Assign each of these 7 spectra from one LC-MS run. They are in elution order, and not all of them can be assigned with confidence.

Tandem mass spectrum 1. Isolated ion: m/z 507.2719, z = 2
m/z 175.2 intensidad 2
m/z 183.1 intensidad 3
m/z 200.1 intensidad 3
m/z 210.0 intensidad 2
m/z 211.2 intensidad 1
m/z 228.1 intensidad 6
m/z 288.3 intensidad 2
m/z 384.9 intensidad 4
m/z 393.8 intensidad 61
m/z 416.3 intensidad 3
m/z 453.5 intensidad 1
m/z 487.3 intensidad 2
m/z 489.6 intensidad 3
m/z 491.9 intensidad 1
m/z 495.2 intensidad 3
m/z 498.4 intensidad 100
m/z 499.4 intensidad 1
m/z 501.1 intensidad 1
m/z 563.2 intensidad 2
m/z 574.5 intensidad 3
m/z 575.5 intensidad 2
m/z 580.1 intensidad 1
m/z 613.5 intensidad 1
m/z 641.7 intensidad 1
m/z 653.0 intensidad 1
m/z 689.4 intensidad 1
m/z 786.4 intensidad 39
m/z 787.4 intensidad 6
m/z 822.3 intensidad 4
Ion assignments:
* 498.4 = prec-18^2
* 393.8 = y7^2
* 786.4 = y7
* 228.1 = b2
* 787.4 = y7 isotope
* 822.3 = b8-17
* 384.9 = y7-18^2
* 200.1 = a2
* 574.5 = y5
* 416.3 = y3
* 175.2 = y1
* 575.5 = y5 isotope
Candidate sequences: {"QVPDSAQIR": "very high, 98%"}
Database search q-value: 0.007

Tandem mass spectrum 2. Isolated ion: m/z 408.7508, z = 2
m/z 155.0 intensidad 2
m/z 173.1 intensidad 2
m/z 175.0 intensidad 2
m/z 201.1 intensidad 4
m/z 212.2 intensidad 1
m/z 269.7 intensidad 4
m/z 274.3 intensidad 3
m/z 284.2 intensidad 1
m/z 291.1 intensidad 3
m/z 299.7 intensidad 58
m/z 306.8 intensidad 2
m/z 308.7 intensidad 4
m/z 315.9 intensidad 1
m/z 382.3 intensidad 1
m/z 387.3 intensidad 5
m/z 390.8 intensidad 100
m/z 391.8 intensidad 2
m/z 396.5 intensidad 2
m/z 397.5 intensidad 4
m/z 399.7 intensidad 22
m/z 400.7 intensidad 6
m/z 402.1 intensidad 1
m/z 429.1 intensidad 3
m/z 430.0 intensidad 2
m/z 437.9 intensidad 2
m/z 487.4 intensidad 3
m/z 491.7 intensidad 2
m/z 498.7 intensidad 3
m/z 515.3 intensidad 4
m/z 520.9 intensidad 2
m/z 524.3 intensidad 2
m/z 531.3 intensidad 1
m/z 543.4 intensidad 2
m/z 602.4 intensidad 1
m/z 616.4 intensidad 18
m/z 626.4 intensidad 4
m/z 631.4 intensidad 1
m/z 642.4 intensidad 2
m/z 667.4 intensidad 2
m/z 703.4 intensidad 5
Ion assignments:
* 299.7 = y5-18^2
* 399.7 = prec-18^2
* 616.4 = y5
* 703.4 = y6
* 387.3 = y3
* 308.7 = y5^2
* 515.3 = y4
* 201.1 = b2
* 274.3 = a3
* 175.0 = y1
Candidate sequences: {"LSTQVIR": "moderate, 80%"}

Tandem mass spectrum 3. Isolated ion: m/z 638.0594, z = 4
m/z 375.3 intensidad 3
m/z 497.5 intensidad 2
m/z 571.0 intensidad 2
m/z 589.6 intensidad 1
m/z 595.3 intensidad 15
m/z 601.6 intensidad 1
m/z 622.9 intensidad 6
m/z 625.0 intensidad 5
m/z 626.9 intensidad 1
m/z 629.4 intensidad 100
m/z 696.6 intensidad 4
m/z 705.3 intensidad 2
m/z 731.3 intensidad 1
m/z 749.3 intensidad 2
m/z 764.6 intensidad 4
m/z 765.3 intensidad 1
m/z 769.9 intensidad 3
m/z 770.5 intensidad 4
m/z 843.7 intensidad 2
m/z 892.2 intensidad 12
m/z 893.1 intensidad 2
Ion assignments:
* 595.3 = y13^3
* 892.2 = y13^2
* 696.6 = y10^2
* 764.6 = y18^3
* 769.9 = y11^2
Candidate sequences: {"EEGGRHTPFFTNYRPQFYFR": "high, 85%"}
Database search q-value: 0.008

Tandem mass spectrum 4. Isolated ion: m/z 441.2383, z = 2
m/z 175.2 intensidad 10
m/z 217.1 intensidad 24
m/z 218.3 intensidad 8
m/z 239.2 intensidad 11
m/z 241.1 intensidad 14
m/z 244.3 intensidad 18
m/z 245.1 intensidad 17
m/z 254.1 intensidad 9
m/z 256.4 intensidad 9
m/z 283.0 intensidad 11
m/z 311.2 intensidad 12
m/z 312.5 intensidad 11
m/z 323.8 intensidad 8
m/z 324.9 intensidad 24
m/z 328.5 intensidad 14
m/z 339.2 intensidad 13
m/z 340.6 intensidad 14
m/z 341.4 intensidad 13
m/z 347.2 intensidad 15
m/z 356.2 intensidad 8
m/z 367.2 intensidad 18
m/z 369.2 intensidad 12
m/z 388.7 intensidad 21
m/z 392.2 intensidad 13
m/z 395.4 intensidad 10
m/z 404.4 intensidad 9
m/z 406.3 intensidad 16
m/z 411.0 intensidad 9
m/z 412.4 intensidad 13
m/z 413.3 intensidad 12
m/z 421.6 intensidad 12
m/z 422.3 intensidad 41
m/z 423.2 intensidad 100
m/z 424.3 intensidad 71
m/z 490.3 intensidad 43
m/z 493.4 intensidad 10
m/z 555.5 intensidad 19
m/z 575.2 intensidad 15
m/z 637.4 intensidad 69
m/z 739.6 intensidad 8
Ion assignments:
* 637.4 = y5
* 490.3 = y4
* 217.1 = a2
* 392.2 = b3
* 175.2 = y1
Candidate sequences: {"MLFPFAR": "low, 45%"}

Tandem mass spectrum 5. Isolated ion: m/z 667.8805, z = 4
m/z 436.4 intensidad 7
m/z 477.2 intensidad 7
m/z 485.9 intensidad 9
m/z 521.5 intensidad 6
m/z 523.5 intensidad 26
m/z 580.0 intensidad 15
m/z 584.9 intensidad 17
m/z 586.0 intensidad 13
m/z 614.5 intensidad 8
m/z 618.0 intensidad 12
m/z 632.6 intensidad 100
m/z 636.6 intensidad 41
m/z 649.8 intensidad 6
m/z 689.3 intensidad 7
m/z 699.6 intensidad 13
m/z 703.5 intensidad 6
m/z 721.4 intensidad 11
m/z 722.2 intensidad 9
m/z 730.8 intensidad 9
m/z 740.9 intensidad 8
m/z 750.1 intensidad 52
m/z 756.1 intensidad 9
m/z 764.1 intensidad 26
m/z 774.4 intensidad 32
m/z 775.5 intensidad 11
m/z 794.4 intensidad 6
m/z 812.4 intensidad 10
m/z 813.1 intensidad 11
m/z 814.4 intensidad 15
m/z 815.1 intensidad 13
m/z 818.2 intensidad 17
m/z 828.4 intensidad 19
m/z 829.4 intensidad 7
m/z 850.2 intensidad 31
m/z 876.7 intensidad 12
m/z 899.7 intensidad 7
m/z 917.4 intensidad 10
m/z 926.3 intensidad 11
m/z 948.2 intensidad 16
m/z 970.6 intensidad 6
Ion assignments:
* 632.6 = y19^3
* 750.1 = y15^2
* 636.6 = y12^2
* 774.4 = b8
* 850.2 = y17^2
* 523.5 = y10^2
* 818.2 = y8
* 584.9 = b18^3
* 948.2 = y19^2
* 814.4 = y16^2
* 580.0 = y11^2
* 699.6 = b15^2
* 876.7 = b18^2
* 618.0 = b19^3
* 926.3 = b19^2
* 721.4 = y14^2
* 775.5 = b8 isotope
* 917.4 = y9
* 812.4 = b17^2
* 485.9 = b10^2
* 756.1 = b16^2
* 614.5 = b13^2
* 899.7 = y18^2
* 436.4 = b9^2
* 689.3 = y7
* 703.5 = b7
* 970.6 = b10
* 521.5 = b11^2
Candidate sequences: {"ALLKGYGAPVAEGVAILKVEEAEAAAK": "very high, 99%"}
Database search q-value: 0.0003

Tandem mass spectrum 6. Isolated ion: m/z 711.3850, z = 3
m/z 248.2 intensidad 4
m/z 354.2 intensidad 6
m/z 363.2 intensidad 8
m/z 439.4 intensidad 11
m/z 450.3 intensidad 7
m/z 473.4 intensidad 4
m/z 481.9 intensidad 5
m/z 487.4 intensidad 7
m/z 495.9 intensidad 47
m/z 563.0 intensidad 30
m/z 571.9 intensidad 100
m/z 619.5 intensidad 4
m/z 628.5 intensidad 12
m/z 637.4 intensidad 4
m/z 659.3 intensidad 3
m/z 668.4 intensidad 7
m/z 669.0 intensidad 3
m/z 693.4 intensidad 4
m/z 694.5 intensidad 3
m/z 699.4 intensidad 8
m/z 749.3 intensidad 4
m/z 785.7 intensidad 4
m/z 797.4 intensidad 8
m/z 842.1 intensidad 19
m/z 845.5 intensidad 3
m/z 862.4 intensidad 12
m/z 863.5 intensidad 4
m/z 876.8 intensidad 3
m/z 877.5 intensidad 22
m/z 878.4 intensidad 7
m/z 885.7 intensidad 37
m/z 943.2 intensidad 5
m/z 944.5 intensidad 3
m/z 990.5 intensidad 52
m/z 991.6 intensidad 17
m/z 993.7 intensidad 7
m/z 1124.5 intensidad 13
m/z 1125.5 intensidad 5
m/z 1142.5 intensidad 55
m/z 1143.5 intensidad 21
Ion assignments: no ion series assigned
Candidate sequences: not identified

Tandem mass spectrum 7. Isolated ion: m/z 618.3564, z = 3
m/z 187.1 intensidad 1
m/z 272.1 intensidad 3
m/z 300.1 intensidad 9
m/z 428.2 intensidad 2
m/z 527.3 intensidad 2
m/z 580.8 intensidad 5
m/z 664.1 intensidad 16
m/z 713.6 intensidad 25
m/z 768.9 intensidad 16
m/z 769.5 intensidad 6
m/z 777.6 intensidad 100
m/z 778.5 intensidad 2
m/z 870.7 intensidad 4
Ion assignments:
* 713.6 = y14^2
* 664.1 = y13^2
* 768.9 = b16^2
* 300.1 = y3-17
* 428.2 = b5
* 187.1 = b2
Candidate sequences: {"VSGLAVVAIDVNGIMPAVK": "low, 60%"}

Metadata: The protease used was trypsin. Instrument = LTQ Orbitrap; fragmentation = CID. Fragment tolerance: 0.5 m/z.